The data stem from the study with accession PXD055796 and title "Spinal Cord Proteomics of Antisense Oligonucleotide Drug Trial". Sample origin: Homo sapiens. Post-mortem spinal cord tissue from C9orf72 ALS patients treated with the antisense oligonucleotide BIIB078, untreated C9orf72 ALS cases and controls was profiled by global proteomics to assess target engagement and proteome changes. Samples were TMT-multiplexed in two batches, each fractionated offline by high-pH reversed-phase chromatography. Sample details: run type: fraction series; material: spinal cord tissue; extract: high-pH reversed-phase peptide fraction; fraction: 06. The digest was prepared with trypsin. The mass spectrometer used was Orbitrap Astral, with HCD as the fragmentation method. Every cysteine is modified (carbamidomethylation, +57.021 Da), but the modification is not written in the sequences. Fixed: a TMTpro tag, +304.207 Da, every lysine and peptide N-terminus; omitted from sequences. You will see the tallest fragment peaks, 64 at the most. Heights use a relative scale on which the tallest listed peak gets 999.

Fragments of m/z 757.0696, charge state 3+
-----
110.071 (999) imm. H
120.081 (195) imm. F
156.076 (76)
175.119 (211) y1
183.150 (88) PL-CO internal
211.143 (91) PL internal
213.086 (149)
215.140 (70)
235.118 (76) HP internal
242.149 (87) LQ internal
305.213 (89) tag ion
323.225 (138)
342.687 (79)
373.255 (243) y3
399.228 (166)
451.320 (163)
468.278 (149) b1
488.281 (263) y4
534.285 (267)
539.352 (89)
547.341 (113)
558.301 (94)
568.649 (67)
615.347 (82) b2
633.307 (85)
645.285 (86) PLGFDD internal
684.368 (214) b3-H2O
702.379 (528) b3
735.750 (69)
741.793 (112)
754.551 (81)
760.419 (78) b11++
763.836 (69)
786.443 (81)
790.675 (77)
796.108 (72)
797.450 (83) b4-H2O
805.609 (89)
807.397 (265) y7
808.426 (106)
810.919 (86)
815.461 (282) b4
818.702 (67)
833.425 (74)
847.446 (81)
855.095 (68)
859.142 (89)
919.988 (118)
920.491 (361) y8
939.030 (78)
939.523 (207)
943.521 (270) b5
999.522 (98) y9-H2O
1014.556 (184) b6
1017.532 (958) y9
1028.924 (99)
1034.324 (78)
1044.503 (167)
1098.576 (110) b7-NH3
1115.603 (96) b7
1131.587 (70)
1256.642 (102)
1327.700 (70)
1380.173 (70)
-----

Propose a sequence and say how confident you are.
#1 YFSLQATHPLGFDDVVR, 0.99

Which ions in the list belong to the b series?
b1, b2, b3, b4, b5, b6, b7 and b11.

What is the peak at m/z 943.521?
For m/z 943.521, the assignment is b5: the first 5 residues (YFSLQ), charge 1+.

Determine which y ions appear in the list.
y1, y3, y4, y7, y8 and y9.